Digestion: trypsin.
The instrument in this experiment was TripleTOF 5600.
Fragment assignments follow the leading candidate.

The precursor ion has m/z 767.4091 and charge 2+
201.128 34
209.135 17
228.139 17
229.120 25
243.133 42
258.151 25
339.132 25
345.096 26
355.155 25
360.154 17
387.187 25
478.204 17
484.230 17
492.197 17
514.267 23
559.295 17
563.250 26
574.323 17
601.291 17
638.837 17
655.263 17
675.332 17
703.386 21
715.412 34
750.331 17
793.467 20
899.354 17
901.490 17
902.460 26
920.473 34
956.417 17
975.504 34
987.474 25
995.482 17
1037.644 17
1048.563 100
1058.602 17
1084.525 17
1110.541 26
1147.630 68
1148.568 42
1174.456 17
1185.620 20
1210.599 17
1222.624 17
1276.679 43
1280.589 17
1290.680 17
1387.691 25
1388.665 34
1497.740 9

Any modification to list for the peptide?
No, none to report.

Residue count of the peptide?
The peptide has 13 residues.

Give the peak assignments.
715.412 y6, 901.490 y7, 1048.563 y8, 1147.630 y9, 574.323 y9++, 1276.679 y10, 638.837 y10++, 387.187 b4, 975.504 b8, 1185.620 b10, 1387.691 b12

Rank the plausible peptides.
SGIEVFWRPLSDK [99%]

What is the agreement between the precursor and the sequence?
+3.2 ppm, based on a calculated m/z of 767.4066.

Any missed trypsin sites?
Count: 0.

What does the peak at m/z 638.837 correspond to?
m/z 638.837 is y10++: the last 10 residues (EVFWRPLSDK), charge 2+.

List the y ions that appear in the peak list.
y6, y7, y8, y9 and y10.